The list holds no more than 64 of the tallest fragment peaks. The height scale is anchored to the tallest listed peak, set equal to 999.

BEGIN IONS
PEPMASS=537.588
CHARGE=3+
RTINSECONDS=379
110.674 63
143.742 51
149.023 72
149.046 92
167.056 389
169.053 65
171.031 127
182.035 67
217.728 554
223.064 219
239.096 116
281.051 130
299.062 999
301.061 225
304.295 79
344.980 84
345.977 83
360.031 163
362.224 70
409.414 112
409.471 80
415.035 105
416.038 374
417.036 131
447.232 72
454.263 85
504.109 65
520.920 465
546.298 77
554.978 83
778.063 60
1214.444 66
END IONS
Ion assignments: [(447.232, "y4"), (546.298, "y5 +V"), (454.263, "b2 +[+229.1629]-SH")]
Match: [+229.1629]-SHSM[+15.9949]ETM[+15.9949]VGSQR 90%
Formula: C60[13C]4H108N19[15N]O24S2
Calculated monoisotopic mass: 1609.7391 Da
Share of listed intensity explained: 4%
Cleavages seen: 3 of 11

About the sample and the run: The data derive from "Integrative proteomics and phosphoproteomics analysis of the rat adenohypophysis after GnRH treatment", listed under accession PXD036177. The sample under study is from Rattus norvegicus. Cleavage enzyme: trypsin. The measurements used Q Exactive HF as the mass spectrometer and HCD for fragmentation.